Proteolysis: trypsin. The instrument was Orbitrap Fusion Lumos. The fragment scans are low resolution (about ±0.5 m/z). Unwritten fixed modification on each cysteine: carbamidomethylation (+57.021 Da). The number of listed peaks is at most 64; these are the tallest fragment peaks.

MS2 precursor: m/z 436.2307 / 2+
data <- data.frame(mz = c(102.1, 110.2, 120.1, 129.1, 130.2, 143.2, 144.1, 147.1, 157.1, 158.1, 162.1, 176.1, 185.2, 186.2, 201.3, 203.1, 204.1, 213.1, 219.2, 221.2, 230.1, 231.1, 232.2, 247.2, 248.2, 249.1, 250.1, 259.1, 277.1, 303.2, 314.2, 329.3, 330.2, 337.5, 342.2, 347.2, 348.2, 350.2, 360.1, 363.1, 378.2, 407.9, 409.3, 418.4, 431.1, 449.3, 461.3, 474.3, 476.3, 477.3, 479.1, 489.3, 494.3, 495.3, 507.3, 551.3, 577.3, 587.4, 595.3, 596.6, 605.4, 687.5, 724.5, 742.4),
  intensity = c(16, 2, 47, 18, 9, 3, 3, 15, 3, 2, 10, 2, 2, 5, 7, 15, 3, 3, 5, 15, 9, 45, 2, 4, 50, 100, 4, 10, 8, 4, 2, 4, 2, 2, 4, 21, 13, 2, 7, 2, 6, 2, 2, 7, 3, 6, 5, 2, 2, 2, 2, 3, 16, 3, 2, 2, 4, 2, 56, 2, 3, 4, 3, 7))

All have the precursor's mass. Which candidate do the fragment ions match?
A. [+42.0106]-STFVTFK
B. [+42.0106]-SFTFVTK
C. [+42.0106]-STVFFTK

B, namely [+42.0106]-SFTFVTK. Matching b and y ions: 8 for A, 10 for B and 7 for C.

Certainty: strong, 90%
Ions assigned: y1 (147.1), y2 (248.2), y3 (347.2), y4 (494.3), y5 (595.3), y6 (742.4), b2 (277.1), b3 (378.2), y1-18 (129.1), y2-18 (230.1), y2-17 (231.1), y3-18 (329.3), y4-18 (476.3), y4-17 (477.3), y5-18 (577.3), y6-18 (724.5), b2-18 (259.1), b3-18 (360.1), b4-18 (507.3), a1 (102.1), a2 (249.1), a3 (350.2), imm(F) (120.1), y4 isotope (495.3)